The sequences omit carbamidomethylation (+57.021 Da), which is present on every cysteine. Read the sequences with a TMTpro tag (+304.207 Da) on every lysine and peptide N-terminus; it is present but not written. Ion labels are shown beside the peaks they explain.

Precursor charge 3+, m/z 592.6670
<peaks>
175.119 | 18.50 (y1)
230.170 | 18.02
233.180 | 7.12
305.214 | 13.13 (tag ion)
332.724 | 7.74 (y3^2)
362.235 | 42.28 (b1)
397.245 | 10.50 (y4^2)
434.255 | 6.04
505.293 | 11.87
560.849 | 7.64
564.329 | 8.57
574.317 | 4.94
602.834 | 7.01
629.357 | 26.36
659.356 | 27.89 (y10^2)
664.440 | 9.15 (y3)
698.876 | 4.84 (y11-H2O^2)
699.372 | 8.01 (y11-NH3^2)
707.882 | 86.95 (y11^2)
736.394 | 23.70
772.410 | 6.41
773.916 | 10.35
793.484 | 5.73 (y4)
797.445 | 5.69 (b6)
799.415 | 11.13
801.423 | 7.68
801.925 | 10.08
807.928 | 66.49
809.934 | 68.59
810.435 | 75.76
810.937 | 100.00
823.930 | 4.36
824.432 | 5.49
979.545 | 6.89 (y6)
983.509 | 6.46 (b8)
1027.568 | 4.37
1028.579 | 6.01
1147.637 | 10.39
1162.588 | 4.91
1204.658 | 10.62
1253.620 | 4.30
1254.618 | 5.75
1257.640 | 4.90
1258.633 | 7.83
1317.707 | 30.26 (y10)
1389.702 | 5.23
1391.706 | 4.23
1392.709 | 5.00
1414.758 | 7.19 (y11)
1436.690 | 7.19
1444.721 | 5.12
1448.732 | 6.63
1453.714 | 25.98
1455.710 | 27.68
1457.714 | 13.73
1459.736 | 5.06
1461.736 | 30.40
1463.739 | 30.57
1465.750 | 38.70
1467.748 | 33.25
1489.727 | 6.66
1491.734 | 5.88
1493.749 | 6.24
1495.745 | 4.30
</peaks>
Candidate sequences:
- GPPGPSGEEGKR [0.99]
Modified residues: only the fixed ones; Precursor error: -1.8 ppm; Share of listed intensity explained: 26%; Source protein: Collagen alpha-2(I) chain (COL1A2, P08123); Residues: 370-381; Residues the ladder does not order: P3-S6, G7-E8, G10-K11

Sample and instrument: The origin of the sample is Homo sapiens. Digestion protease: trypsin. MS instrument: Orbitrap Exploris 480 | fragmentation: HCD.